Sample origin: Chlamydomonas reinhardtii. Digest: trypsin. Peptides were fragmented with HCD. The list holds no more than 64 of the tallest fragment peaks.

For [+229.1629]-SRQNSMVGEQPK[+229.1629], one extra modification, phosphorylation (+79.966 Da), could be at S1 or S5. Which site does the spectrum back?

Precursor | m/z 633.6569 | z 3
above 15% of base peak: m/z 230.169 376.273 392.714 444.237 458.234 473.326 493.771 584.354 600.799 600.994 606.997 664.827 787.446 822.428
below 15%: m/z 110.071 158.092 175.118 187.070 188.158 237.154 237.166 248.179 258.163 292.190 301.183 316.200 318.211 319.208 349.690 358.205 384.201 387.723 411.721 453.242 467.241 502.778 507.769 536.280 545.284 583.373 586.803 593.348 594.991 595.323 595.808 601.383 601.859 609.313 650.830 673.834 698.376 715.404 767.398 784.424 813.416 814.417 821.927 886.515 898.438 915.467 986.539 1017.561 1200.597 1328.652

The site that agrees with b2(2+) at 237.154, b3(2+) at 301.183 and b4(2+) at 358.205 is S5 and not S1. Site: S5. Peptide: [+229.1629]-SRQNS[+79.9663]MVGEQPK[+229.1629].

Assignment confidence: confident, 99%
Explained peaks: [(376.27, "y1"), (473.33, "y2"), (237.17, "y2(2+)"), (601.38, "y3"), (787.45, "y5"), (886.52, "y6"), (1017.56, "y7"), (237.15, "b2(2+)"), (301.18, "b3(2+)"), (715.40, "b4"), (358.21, "b4(2+)"), (583.37, "y3-18"), (584.35, "y3-17"), (698.38, "b4-17"), (349.69, "b4-17(2+)"), (784.42, "b5-98"), (392.71, "b5-98(2+)"), (915.47, "b6-98"), (458.23, "b6-98(2+)"), (507.77, "b7-98(2+)"), (536.28, "b8-98(2+)"), (1200.60, "b9-98"), (600.80, "b9-98(2+)"), (1328.65, "b10-98"), (664.83, "b10-98(2+)"), (600.99, "prec-98(3+)"), (187.07, "int(GE)"), (230.17, "whole tag")]